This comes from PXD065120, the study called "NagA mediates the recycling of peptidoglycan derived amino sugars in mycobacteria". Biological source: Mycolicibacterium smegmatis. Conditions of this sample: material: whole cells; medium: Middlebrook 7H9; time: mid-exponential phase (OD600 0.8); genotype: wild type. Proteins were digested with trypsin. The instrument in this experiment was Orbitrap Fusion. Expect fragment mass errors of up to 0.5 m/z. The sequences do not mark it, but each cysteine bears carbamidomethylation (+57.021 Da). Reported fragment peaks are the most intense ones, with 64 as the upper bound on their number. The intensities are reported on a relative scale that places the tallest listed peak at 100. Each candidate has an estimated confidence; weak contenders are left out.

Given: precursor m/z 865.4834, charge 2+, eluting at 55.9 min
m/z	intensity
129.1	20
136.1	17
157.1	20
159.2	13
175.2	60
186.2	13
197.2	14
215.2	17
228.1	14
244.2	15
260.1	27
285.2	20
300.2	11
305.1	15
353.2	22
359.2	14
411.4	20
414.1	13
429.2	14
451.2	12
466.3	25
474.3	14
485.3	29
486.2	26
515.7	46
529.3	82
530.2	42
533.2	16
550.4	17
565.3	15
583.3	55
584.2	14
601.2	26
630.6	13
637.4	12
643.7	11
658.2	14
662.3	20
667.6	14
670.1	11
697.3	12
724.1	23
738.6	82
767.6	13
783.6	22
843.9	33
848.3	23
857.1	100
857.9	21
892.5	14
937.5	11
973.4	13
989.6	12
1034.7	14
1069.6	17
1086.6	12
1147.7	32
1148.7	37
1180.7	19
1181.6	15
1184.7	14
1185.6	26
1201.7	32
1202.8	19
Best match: RPLTDLPPVPDTPGVR, very high
Mods: none
Formula: C77H128N22O23
Theoretical neutral mass: 1728.9523 Da
Matched intensity: 28%
Cleavages seen: 7 of 15
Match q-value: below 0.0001
Protein: Mycothiol acetyltransferase (mshD, A4ZHT6)
Protein positions: 135-150
Organism: Mycolicibacterium smegmatis
Neutral mass: 1728.952 Da
Stretches of unproven order: R1-D5, P8-V9, T12-V15
Ion assignments: 129.1 a1 | 175.2 y1 | 451.2 b4-17 | 529.3 y5 | 565.3 b5-18 | 583.3 b5 | 584.2 b5 isotope | 937.5 y9 | 989.6 b9 | 1034.7 y10 | 1069.6 b10-17 | 1086.6 b10 | 1147.7 y11 | 1184.7 b11-17 | 1201.7 b11 | 1202.8 b11 isotope